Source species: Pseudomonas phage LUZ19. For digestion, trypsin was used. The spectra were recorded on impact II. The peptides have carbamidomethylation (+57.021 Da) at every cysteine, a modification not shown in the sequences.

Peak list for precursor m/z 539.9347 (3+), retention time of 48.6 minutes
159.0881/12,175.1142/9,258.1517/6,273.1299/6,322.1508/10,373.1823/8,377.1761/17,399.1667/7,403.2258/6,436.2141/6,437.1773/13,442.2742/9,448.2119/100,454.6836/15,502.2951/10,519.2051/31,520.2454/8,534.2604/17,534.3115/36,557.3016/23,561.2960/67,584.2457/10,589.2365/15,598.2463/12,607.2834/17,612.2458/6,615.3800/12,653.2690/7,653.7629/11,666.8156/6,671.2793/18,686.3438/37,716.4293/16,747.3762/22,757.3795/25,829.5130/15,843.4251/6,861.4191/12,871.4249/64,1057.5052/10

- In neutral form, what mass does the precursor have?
  1616.782 Da, found by subtracting 1.00728 from the m/z and multiplying the difference by 3.

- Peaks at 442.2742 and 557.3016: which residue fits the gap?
  The difference is 115.0274, which corresponds to aspartate (D), residue mass 115.0269.

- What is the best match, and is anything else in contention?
  1) RATIDEANWLASDR (0.99)

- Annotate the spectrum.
  377.18 y3, 436.21 b8 2+, 442.27 b4, 448.21 y4, 520.25 b9-H2O 2+, 534.26 precursor-NH3 3+, 557.30 b5, 561.30 y5, 686.34 b6, 747.38 y6, 757.38 b7, 843.43 a8, 861.42 y7, 871.42 b8, 1057.51 b9

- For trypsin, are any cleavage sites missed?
  The enzyme failed to cut after R1, giving a count of 1.

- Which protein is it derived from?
  Internal virion protein (gp36, A9J7C3), residues 558 to 571.